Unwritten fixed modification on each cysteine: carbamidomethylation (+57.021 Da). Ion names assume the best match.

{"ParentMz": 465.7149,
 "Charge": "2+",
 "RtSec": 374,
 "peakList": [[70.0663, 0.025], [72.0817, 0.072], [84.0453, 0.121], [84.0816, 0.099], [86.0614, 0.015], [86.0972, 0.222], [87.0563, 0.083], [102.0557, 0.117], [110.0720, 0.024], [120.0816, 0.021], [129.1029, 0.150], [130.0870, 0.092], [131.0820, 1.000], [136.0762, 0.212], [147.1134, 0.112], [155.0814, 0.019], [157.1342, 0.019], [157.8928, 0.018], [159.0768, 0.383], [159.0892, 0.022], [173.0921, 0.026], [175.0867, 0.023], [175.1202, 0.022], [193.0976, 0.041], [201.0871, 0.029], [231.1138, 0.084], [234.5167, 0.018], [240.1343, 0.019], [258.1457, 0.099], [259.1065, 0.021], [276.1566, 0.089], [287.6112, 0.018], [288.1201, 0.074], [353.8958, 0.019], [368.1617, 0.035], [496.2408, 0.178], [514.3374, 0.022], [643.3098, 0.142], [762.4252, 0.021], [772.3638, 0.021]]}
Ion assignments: 131.0820 a2 | 159.0768 b2 | 136.0762 immonium Y | 496.2408 y4 | 129.1029 y1-H2O | 643.3098 y5 | 84.0453 immonium E-H2O | 102.0557 immonium E | 147.1134 y1 | 84.0816 immonium K-NH3 | 258.1457 y2-H2O | 130.0870 y1-NH3 | 276.1566 y2 | 288.1201 b3 | 368.1617 internal-FGY | 201.0871 internal-AE | 173.0921 internal-AE-CO | 120.0816 immonium F
Proposed peptide: SAEFGYEK, 99%
Elemental formula: C42H59N9O15 | Theoretical neutral mass: 929.4131 Da | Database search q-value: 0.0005 | Precursor neutral mass: 929.415 Da

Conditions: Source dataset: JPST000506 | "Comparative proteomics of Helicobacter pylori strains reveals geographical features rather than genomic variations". The protein sample was treated with trypsin for digestion.